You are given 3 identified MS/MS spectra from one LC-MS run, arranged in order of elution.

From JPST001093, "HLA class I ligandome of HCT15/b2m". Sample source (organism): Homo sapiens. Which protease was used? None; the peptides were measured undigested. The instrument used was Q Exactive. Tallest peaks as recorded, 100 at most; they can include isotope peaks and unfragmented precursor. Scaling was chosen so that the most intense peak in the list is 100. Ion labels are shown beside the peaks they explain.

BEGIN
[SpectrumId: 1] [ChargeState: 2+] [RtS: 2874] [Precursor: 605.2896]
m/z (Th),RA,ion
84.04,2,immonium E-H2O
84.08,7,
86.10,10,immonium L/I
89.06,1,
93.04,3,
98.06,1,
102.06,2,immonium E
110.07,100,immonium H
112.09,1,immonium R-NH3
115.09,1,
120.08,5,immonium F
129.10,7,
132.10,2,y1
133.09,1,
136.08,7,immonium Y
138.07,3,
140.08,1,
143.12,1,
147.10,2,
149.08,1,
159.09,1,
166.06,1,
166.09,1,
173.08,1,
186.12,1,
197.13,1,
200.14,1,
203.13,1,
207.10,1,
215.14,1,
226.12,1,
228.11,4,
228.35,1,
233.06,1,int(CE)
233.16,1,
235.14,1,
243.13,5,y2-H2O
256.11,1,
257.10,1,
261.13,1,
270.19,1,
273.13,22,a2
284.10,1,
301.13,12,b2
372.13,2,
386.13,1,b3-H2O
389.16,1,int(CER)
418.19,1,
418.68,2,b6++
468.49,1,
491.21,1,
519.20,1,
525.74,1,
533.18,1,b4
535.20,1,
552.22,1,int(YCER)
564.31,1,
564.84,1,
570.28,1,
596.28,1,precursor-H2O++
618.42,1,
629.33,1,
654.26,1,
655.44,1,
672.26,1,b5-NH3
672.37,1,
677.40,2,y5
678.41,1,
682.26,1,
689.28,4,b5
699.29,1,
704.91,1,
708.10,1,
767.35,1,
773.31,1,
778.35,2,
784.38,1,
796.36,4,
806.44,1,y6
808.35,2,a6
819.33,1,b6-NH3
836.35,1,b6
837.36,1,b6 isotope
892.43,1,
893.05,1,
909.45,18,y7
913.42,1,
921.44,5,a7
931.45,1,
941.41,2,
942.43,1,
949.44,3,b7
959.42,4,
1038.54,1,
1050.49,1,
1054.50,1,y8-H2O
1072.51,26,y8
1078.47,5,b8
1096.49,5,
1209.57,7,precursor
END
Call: HYCERFIEL [very strong]
Error: -0.2 ppm | Taxon: Homo sapiens | Residues whose order the peaks leave open: none

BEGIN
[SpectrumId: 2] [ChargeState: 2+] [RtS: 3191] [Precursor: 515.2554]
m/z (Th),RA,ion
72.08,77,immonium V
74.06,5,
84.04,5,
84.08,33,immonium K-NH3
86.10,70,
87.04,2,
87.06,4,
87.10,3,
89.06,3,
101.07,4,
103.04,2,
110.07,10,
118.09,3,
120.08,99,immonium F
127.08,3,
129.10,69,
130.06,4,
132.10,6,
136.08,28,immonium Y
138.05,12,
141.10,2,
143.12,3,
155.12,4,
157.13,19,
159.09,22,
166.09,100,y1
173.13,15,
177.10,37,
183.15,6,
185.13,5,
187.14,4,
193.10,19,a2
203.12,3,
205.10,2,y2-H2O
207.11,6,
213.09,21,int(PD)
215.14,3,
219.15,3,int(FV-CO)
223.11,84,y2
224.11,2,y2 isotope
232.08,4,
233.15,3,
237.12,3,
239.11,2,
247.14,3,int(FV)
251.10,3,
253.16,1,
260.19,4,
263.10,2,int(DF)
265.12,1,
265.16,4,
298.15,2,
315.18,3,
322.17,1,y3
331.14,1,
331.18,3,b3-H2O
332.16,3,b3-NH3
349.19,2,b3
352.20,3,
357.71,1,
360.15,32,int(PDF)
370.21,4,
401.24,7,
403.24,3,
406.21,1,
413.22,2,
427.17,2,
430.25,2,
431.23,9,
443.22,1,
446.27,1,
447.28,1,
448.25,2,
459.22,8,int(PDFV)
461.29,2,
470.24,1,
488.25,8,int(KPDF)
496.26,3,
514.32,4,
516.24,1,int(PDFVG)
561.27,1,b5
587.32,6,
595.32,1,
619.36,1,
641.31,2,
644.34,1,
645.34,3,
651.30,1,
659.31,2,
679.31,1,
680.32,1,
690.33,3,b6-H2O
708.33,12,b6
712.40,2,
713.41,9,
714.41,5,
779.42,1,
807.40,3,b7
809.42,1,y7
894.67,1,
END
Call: GYKPDFVGF [very strong]
Error: -0.5 ppm | Taxon: Homo sapiens | Residues whose order the peaks leave open: G1-Y2, P4-D5

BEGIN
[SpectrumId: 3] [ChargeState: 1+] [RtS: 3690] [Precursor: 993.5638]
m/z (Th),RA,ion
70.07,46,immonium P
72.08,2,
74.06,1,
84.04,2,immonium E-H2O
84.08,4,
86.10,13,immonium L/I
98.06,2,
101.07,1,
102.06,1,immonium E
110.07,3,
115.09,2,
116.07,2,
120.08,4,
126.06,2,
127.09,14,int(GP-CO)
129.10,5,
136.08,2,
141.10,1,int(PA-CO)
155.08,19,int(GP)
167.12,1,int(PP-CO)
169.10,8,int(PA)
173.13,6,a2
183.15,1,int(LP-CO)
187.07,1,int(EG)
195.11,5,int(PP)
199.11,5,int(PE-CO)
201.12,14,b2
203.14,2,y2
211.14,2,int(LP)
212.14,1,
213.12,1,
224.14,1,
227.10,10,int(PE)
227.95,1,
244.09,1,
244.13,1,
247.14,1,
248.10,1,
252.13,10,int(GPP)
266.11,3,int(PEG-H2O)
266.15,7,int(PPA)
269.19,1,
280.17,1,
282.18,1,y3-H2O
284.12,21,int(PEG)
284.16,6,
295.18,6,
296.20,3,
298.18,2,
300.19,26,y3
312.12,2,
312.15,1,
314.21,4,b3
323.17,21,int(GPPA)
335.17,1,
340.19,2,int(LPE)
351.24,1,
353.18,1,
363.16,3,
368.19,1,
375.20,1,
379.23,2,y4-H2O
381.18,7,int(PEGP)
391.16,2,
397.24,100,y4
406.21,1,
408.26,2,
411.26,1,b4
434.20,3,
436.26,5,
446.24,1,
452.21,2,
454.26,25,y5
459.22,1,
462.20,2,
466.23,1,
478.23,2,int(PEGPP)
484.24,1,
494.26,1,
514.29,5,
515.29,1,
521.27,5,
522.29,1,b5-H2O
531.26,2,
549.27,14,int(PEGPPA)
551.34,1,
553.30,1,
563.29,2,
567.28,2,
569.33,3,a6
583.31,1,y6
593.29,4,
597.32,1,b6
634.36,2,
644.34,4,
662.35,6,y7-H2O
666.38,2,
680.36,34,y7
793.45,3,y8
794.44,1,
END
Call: SLLPEGPPAI [very strong]
Error: +2.3 ppm | Taxon: Homo sapiens | Residues whose order the peaks leave open: S1-L2, A9-I10